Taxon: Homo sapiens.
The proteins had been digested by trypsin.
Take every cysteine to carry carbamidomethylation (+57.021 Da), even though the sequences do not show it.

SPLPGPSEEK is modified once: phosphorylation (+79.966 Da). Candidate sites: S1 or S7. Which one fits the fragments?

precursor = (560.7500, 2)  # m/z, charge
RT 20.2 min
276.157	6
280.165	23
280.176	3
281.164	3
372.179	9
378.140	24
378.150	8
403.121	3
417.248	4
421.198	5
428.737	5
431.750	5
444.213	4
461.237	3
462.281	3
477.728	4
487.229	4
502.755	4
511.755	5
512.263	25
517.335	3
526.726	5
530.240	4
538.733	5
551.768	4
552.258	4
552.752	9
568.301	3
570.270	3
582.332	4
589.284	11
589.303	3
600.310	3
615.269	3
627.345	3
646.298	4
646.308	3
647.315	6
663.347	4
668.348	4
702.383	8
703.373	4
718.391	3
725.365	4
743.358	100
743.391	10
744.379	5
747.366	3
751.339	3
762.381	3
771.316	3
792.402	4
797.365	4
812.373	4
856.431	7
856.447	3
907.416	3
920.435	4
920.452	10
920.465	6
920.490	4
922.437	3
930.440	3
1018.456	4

Answer: S1 (S(+79.97)PLPGPSEEK). When tested against b3 at 378.140, y5 at 589.284 and y7 at 743.358, the placement at S1 holds and the placement at S7 does not.

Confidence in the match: 0.99
Interpreted peaks: 743.358 -> y7 | 378.140 -> b3 | 280.165 -> b3-98 | 589.284 -> y5 | 372.179 -> y7^2 | 276.157 -> y2 | 511.755 -> parent-98^2 | 646.308 -> y6 | 856.447 -> y8 | 747.366 -> b8-98